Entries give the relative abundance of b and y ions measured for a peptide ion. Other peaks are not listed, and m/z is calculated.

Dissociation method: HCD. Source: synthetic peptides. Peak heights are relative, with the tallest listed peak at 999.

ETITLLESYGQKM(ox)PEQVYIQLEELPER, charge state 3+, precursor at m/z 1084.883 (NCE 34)
175.119 823 y1
231.098 341 b2
401.214 999 y3
445.229 212 b4
514.298 473 y4
558.313 215 b5
643.341 365 y5
772.384 452 y6
885.468 614 y7
1009.517 170 y16 2+
1013.526 759 y8
1126.610 712 y9
1289.674 887 y10
1388.742 327 y11
1516.801 303 y12
1742.896 448 y14

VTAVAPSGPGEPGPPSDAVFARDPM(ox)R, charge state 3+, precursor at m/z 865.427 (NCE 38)
175.119 428 y1
201.123 271 b2
272.160 918 b3
371.229 248 b4
419.207 999 y3
442.266 81 b5
539.777 134 y9 2+
689.333 45 y12 2+
737.859 65 y13 2+
766.370 81 y14 2+
814.896 510 y15 2+
907.928 49 y17 2+
908.441 41 y7
956.455 88 y18 2+
984.965 44 y19 2+
1028.481 45 y20 2+
1077.008 109 y21 2+
1078.546 85 y9
1112.526 50 y22 2+
1193.573 54 y10
1210.581 519 b25 2+

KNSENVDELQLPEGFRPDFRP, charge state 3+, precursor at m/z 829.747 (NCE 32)
116.071 26 y1
243.145 71 b2
272.172 10 y2
330.177 25 b3
419.240 999 y3
459.220 40 b4
496.259 101 y8 2+
534.267 11 y4
560.780 11 y9 2+
573.263 51 b5
609.307 122 y10 2+
631.320 51 y5
665.849 55 y11 2+
672.331 50 b6
729.878 67 y12 2+
786.420 121 y13 2+
787.358 48 b7
850.941 208 y14 2+
908.455 207 y15 2+
916.401 30 b8
957.989 91 y16 2+
991.511 18 y8
1015.010 107 y17 2+
1029.485 25 b9
1035.000 114 b18 2+
1079.532 55 y18 2+
1123.048 179 y19 2+
1157.543 29 b10
1180.069 145 y20 2+
1217.606 21 y10
1270.627 15 b11

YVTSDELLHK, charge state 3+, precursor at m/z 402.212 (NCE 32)
147.113 606 y1
255.674 29 y4 2+
263.139 232 b2
284.172 999 y2
377.708 58 y6 2+
397.256 398 y3
421.224 251 y7 2+
471.748 122 y8 2+
510.340 261 y4
521.282 56 y9 2+
639.382 302 y5
754.409 524 y6
841.441 601 y7
942.489 163 y8

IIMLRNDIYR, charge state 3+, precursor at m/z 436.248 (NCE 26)
175.119 20 y1
227.175 46 b2
338.182 8 y2
358.216 9 b3
418.722 11 y6 2+
451.266 42 y3
475.264 68 y7 2+
540.785 999 y8 2+
566.293 2 y4
597.327 426 y9 2+
680.336 9 y5
856.471 3 b7

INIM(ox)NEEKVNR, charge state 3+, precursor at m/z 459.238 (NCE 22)
175.119 7 y1
228.134 184 b2
258.666 8 y4 2+
289.162 14 y2
323.188 31 y5 2+
341.218 15 b3
388.230 21 y3
444.730 44 y7 2+
488.254 3 b4
516.325 14 y4
518.248 222 y8 2+
574.790 813 y9 2+
631.812 999 y10 2+
645.368 12 y5
731.339 4 b6
888.453 18 y7
1035.489 7 y8

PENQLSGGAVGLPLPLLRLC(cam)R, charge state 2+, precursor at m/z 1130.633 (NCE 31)
175.119 216 y1
227.103 110 b2
341.146 133 b3
448.234 119 y3
469.204 224 b4
582.288 183 b5
767.966 94 y14 2+
796.477 87 y15 2+
839.993 122 y16 2+
854.400 74 b9
953.469 107 b10
960.564 89 y18 2+
1017.586 999 y19 2+
1082.107 116 y20 2+
1123.574 156 b12
1137.693 175 y9
1591.947 85 y15